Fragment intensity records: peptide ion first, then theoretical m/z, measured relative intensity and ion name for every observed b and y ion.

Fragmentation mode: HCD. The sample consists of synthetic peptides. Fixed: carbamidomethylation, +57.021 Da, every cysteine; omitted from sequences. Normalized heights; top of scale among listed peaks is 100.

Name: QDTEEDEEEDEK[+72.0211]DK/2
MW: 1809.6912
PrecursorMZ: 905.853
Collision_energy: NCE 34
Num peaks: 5
147.113 100 y1
244.093 14 b2
262.140 18 y2
706.325 11 y5
964.411 17 y7

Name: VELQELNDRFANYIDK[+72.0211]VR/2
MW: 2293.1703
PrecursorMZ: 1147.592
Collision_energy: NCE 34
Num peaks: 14
175.119 69 y1
229.118 26 b2
342.202 9 b3
470.261 7 b4
474.303 100 y3
589.330 14 y4
599.304 13 b5
677.367 90 y10^2
848.444 19 y13^2
1033.537 29 y16^2
1050.558 10 y8
1197.626 27 y9
1315.664 8 b11
1820.881 51 b15

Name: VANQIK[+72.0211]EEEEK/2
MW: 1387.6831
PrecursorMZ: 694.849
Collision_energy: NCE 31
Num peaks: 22
147.113 63 y1
171.113 37 b2
276.155 24 y2
285.156 30 b3
332.145 3 y5^2
405.198 16 y3
413.214 40 b4
428.232 1 b7^2
432.203 2 y6^2
526.298 9 b5
534.241 54 y4
552.775 1 y8^2
609.796 5 y9^2
645.315 23 y10^2
663.283 28 y5
726.414 4 b6
863.399 100 y6
976.483 66 y7
984.500 1 b8
1104.542 15 y8
1218.585 23 y9
1289.622 8 y10

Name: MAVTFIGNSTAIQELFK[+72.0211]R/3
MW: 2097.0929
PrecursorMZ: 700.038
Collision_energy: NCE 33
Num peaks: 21
175.119 33 y1
203.085 41 b2
261.655 3 y3^2
302.153 11 b3
318.197 3 y4^2
375.235 24 y2
403.201 9 b4
522.303 59 y3
550.269 8 b5
635.388 41 y4
663.353 8 b6
720.375 4 b7
764.430 77 y5
834.418 5 b8
892.489 100 y6
1005.573 38 y7
1076.610 22 y8
1093.535 4 b11
1177.658 10 y9
1264.690 9 y10
1435.754 10 y12

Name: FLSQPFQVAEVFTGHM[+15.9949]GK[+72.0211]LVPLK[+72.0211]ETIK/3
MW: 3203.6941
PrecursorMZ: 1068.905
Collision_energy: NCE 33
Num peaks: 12
147.113 22 y1
261.160 54 b2
348.192 16 b3
361.245 11 y3
690.403 9 y5
900.540 100 y7
999.608 17 y8
1112.693 12 y9
1129.609 15 y19^2
1179.143 9 y20^2
1365.233 17 y23^2
1369.830 12 y11

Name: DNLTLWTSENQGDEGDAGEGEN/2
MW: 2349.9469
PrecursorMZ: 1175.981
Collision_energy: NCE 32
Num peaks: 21
133.061 80 y1
230.077 100 b2
262.103 7 y2
319.125 28 y3
343.161 76 b3
444.209 89 b4
448.167 16 y4
505.189 51 y5
557.293 39 b5
576.226 27 y6
691.253 2 y7
743.372 70 b6
748.274 19 y8
844.420 36 b7
877.317 14 y9
1049.365 2 y11
1060.495 14 b9
1174.537 9 b10
1291.467 6 y13
1359.618 5 b12
1903.794 2 b18

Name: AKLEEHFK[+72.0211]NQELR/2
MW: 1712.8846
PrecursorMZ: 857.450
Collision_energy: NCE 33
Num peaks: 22
175.119 49 y1
200.139 33 b2
288.203 36 y2
313.223 18 b3
442.266 11 b4
571.309 15 b5
572.299 33 y8^2
636.820 13 y9^2
659.347 42 y5
701.341 18 y10^2
708.367 23 b6
757.884 59 y11^2
821.931 10 y12^2
855.436 13 b7
859.463 54 y6
1006.532 99 y7
1055.552 10 b8
1143.591 100 y8
1272.633 86 y9
1401.676 57 y10
1426.696 13 b11
1514.760 34 y11

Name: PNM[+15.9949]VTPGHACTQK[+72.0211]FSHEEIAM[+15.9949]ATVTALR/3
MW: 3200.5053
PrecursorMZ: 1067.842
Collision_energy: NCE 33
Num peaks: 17
175.119 35 y1
212.103 51 b2
359.138 100 b3
359.240 13 y3
458.207 40 b4
460.288 19 y4
559.254 26 b5
559.356 13 y5
660.404 17 y6
731.441 30 y7
846.425 8 y15^2
878.476 8 y8
946.483 8 y16^2
949.514 27 y9
1062.598 11 y10
1191.640 14 y11
1320.683 19 y12